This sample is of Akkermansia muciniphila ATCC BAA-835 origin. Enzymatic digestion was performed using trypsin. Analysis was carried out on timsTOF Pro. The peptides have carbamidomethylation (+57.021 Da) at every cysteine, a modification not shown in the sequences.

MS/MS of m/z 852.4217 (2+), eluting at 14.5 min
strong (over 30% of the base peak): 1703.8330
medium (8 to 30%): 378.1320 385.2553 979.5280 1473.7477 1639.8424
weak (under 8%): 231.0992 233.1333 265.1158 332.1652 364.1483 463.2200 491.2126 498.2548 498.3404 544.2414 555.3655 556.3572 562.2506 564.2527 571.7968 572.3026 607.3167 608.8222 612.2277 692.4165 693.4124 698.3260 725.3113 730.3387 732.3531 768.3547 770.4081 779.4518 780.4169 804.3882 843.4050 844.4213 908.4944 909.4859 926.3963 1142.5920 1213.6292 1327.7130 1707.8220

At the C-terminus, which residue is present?
Arginine, i.e. R.

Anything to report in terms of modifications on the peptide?
Yes, the following: oxidation on M3.

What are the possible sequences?
TEM[Oxidation]IAYAESHGIPIR
How sure: very strong
Competing matches: nothing close

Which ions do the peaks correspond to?
231.0992 → b2
332.1652 → internal M[Oxidation]IA
364.1483 → internal YAE
378.1320 → b3
385.2553 → y3
463.2200 → a4
491.2126 → b4
498.2548 → b5-CH4SO
498.3404 → y4
544.2414 → b5-H2O
555.3655 → y5
562.2506 → b5
571.7968 → y10²⁺
572.3026 → y10²⁺ isotope
607.3167 → y11²⁺
692.4165 → y6
725.3113 → b6
732.3531 → b7-CH4SO
779.4518 → y7
843.4050 → precursor-H2O²⁺
908.4944 → y8
979.5280 → y9
1142.5920 → y10
1213.6292 → y11
1473.7477 → y13
1703.8330 → precursor

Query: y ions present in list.
y3, y4, y5, y6, y7, y8, y9, y10, y11 and y13.

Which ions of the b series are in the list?
b2, b3, b4, b5 and b6.